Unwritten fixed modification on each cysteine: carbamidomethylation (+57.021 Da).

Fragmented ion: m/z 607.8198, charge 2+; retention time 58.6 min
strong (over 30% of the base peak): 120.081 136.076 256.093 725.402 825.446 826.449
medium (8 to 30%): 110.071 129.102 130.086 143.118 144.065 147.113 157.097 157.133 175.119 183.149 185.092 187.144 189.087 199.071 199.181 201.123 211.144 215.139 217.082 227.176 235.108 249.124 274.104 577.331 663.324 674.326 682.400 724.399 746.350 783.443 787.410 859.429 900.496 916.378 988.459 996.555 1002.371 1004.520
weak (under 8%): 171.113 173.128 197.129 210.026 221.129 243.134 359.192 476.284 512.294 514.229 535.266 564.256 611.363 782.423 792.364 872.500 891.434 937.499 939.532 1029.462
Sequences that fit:
* ILELSYDYAK [leaning, 65%]
Identified fragments: y1 at 147.113 | y6 at 746.350 | y7 at 859.429 | y8 at 988.459 | b2 at 227.176 | y1-H2O at 129.102 | y1-NH3 at 130.086 | y2-NH3 at 201.123 | a2 at 199.181 | immonium Y at 136.076

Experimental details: Enzyme: trypsin. Which instrument and fragmentation? Orbitrap Exploris 480 and HCD.